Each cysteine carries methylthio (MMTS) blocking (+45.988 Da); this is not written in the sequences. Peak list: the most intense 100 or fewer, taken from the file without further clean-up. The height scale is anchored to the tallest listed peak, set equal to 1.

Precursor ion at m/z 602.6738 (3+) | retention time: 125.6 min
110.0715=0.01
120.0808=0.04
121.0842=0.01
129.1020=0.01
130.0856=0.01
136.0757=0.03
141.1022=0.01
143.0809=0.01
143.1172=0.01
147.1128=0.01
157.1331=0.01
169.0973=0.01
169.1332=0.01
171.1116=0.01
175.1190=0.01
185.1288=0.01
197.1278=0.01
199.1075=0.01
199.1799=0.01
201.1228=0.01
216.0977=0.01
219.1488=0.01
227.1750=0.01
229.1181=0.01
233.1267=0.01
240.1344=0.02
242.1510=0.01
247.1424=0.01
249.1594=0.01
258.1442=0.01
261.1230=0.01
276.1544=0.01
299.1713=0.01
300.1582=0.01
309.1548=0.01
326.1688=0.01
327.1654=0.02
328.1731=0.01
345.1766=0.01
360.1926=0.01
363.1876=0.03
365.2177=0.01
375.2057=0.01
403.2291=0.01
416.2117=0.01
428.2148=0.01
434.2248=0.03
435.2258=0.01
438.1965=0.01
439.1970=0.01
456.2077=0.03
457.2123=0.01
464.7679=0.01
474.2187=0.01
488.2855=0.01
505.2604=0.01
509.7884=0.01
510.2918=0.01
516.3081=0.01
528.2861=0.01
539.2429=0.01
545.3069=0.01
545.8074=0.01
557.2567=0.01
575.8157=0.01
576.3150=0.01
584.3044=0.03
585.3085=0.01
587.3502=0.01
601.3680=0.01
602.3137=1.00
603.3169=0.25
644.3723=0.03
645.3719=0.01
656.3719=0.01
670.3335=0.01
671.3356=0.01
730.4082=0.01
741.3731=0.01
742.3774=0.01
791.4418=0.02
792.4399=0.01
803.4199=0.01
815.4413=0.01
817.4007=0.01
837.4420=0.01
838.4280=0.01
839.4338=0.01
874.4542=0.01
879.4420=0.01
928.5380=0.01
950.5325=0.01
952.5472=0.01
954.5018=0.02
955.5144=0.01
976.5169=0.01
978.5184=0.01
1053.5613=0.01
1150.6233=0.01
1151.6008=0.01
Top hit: VFAGIPAPVYFGALIDR
Confidence: very high, 99%
Runners-up: nothing close
Modified residues: none
Elemental formula: C88H132N20O21
Cleavages seen: 12 of 16
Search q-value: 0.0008
From protein: Solute carrier organic anion transporter family member 1A1 (Slco1a1, P46720)
Species: Rattus norvegicus
Precursor neutral mass: 1805.000 Da
Interpreted peaks: 120.0808 = Imm-F, 121.0842 = Imm-F iso1, 136.0757 = Imm-Y, 175.1190 = y1, 219.1488 = a2, 242.1510 = int. AGI, 247.1424 = b2, 360.1926 = int. PVY, 365.2177 = int. PAPV, 375.2057 = b4, 403.2291 = y3, 439.1970 = int. YFGA, 488.2855 = b5, 516.3081 = y4, 575.8157 = y10^2, 576.3150 = y10^2 iso1, 587.3502 = y5, 644.3723 = y6, 645.3719 = y6 iso1, 656.3719 = b7, 791.4418 = y7, 792.4399 = y7 iso1, 954.5018 = y8, 1053.5613 = y9, 1150.6233 = y10

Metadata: Source organism: Rattus norvegicus. Sample conditions: strain: BXH6 recombinant inbred; material: liver; genotype: wild type. The proteins underwent trypsin digestion. Run on Orbitrap Exploris 480, fragmented with HCD.